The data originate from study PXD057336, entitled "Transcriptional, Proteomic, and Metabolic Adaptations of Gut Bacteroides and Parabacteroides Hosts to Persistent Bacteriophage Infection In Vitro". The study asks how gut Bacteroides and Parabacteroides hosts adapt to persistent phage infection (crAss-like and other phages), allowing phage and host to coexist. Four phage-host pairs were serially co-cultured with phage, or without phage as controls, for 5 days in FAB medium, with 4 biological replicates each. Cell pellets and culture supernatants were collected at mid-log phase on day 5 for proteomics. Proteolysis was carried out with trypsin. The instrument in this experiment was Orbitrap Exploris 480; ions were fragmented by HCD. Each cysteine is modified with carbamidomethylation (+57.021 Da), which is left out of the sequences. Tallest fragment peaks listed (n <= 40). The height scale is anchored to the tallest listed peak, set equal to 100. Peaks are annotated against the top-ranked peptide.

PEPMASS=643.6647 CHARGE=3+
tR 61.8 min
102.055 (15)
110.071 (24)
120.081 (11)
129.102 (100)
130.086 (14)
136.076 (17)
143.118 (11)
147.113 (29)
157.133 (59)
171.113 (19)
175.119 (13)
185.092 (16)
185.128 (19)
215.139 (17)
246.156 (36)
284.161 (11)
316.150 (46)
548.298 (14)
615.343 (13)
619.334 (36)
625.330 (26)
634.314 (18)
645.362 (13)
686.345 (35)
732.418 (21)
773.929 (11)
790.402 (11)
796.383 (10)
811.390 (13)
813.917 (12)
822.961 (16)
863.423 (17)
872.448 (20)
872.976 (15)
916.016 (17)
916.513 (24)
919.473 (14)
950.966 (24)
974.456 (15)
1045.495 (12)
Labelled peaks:
ion	m/z
immonium H	110.071
immonium F	120.081
y1	175.119
y2	246.156
y6	686.345
y14++	813.917
Sequences that fit:
* SSKLNQLFSTHPDLDAR (prob. 0.90)
Modifications: none
Formula: C83H133N25O28
Calculated monoisotopic mass: 1927.9752 Da
Error: -1.5 ppm
Observed mass: 1927.972 Da
Stretches of unproven order: S1-K3, L4-H11, P12-D15